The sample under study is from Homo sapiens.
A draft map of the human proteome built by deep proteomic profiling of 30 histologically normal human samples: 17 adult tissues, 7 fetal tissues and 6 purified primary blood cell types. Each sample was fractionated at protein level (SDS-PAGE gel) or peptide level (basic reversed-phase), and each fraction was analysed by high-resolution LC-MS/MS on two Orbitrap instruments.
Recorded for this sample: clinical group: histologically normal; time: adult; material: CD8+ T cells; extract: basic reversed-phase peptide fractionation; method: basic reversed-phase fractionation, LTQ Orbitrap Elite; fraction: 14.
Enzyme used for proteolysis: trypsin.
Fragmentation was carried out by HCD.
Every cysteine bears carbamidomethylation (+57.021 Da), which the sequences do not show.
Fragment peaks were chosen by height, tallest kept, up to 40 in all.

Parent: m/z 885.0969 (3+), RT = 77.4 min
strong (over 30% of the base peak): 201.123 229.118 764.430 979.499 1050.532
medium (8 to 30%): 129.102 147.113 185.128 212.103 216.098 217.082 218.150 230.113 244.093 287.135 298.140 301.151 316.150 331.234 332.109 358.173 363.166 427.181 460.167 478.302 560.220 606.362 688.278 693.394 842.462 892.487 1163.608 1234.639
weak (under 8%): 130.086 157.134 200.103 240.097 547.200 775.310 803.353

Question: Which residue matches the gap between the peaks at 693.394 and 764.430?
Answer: They sit 71.036 apart, and that matches alanine (A) (residue mass 71.037).

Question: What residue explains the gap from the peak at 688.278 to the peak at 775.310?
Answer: The gap is 87.032, which matches serine (S), residue mass 87.032.

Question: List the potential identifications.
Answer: DISEDQSSAEQTQALASQASQFLAK
Match confidence: 99%

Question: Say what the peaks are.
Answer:
- a2, 201.123
- b2, 229.118
- y7, 764.430
- y2, 218.150
- y6, 693.394
- internal SED, 332.109
- y4, 478.302
- internal QS, 216.098
- y3, 331.234
- b3, 316.150
- internal SE, 217.082
- internal QT, 230.113
- y1, 147.113
- internal ASQ, 287.135
- b3-H2O, 298.140
- internal SEDQ, 460.167
- internal AL, 185.128
- internal QTQ, 358.173
- y8, 892.487
- b4-H2O, 427.181
- internal SQF, 363.166
- b6, 688.278
- internal QT-H2O, 212.103
- y1-H2O, 129.102
- internal DQ, 244.093
- y5, 606.362
- b5, 560.220
- internal TQA, 301.151
- b7, 775.310
- y1-NH3, 130.086
- internal QA, 200.103
- internal AL-CO, 157.134